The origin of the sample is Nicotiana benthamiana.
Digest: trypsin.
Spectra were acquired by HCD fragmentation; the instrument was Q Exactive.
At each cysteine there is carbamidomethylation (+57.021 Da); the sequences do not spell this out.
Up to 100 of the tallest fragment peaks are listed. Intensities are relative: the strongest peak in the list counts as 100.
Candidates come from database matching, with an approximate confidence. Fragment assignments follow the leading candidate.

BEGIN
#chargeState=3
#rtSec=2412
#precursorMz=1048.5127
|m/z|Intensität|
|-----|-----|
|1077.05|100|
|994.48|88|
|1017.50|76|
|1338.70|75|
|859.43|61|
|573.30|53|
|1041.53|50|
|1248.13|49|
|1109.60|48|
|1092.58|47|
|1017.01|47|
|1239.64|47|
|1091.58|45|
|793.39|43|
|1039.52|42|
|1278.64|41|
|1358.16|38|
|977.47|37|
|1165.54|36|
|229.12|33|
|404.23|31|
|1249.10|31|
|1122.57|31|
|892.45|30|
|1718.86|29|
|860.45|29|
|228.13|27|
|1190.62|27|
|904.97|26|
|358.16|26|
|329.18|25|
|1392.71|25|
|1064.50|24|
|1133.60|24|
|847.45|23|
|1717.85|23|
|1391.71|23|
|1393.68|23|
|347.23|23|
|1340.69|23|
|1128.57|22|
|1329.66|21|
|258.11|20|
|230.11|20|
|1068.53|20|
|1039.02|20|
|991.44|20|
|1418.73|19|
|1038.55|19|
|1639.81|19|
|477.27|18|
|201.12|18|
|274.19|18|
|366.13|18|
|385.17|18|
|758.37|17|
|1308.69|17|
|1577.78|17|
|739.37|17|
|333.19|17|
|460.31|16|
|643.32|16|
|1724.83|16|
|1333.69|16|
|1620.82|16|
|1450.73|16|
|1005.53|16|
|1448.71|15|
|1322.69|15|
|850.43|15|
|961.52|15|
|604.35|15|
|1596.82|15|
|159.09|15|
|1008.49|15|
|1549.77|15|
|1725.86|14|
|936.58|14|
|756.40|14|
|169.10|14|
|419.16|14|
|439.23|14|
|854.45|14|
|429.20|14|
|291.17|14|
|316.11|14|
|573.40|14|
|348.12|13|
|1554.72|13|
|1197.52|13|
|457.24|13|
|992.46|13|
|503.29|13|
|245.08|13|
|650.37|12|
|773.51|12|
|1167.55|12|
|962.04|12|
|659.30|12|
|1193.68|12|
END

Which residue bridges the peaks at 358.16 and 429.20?
They sit 71.04 apart, and that matches alanine (A) (residue mass 71.04).

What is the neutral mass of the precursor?
By the relation M = (m/z − 1.00728) × 3, M is 3142.516 Da.

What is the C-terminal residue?
Lysine, written K.

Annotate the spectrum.
291.17 -> y3 +GSK, 477.27 -> y5 +SV, 739.37 -> y7 +FD, 994.48 -> y10 +PGT, 1122.57 -> y11 +K, 1322.69 -> y13 +TV, 854.45 -> y17++, 904.97 -> y18++ +T, 961.52 -> y19++ +I, 1041.53 -> y20++ +C, 1077.05 -> y21++ +A, 1133.60 -> y22++ +I, 1190.62 -> y23++ +N, 1248.13 -> y24++ +D, 1329.66 -> y25++ +Y, 1358.16 -> y26++ +G, 1393.68 -> y27++ +A, 229.12 -> b2 +LD, 358.16 -> b3 +E, 429.20 -> b4 +A, 991.44 -> b9, 977.47 -> y10-NH3, 1068.53 -> y21-NH3++, 201.12 -> a2, 258.11 -> int. EAG, 316.11 -> int. DEA, 329.18 -> int. QTV

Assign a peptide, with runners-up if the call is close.
LDEAGYDNIACITSGLQTVKPGTFDSVGSK (99%)

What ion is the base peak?
What appears at m/z 1077.05 is y21++, namely the last 21 residues (ACITSGLQTVKPGTFDSVGSK), charge 2+.